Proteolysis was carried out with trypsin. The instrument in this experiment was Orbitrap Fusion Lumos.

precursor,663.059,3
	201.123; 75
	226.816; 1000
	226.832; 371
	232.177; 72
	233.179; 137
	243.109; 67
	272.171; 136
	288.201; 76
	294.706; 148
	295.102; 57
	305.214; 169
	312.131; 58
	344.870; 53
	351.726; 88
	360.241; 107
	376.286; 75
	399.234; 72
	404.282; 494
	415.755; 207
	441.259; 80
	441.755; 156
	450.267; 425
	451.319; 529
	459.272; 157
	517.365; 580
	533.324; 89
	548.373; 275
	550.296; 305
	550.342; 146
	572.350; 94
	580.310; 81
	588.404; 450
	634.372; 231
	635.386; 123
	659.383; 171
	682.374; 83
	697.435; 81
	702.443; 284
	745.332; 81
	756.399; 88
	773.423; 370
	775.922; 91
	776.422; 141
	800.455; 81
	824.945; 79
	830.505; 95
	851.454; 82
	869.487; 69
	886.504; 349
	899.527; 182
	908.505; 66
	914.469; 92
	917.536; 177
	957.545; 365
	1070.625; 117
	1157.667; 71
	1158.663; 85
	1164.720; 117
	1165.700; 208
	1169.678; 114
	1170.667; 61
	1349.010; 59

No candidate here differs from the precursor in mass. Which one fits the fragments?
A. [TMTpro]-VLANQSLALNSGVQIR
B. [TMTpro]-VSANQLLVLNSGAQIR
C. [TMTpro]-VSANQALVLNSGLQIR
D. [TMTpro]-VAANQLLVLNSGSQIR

A

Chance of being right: 0.99
Peaks accounted for: 288.201 = y2; 305.214 = tag ion; 376.286 = a1; 399.234 = y3-NH3; 404.282 = b1; 517.365 = b2; 572.350 = y5; 588.404 = b3; 659.383 = y6; 702.443 = b4; 756.399 = y7-NH3; 773.423 = y7; 830.505 = b5; 869.487 = y8-NH3; 886.504 = y8; 899.527 = b6-H2O; 917.536 = b6; 957.545 = y9; 1070.625 = y10; 1157.667 = y11; 1158.663 = y11 M+1